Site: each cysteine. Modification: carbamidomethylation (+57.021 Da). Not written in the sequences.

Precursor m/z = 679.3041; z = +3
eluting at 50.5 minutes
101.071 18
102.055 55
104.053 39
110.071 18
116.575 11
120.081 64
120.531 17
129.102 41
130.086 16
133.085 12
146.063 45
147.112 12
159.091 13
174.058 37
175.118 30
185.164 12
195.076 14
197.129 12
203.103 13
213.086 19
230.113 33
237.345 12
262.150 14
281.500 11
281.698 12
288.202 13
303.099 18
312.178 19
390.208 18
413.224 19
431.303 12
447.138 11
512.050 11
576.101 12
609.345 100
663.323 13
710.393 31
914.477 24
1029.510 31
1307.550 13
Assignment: [Acetyl]-METQSTGTEDGFTPVTHR (confidence 0.99)
Molecular formula: C84H130N24O33S
Calculated mass: 2034.8953 Da
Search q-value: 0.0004
Precursor neutral mass: 2034.890 Da
Stretches of unproven order: T3-E9, G11-F12, P14-V15
Fragment annotation: {"101.071": "Imm-Q", "102.055": "Imm-E", "104.053": "Imm-M", "110.071": "Imm-H", "120.081": "Imm-F", "146.063": "a1", "174.058": "b1", "175.118": "y1", "197.129": "internal-PV", "230.113": "internal-TQ", "303.099": "b2", "312.178": "y2", "413.224": "y3", "609.345": "y5", "710.393": "y6", "914.477": "y8", "1029.510": "y9"}

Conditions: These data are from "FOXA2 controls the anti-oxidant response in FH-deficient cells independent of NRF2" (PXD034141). Species: Mus musculus. Sample conditions: strain: Fh1-/- clone 1 cell line; material: cells; genotype: Fh1 knockout; time: 48 hours culture; extract: RIME immunoprecipitation, on-bead tryptic digest. The digest was prepared with trypsin. Instrument = Q Exactive HF; fragmentation = HCD.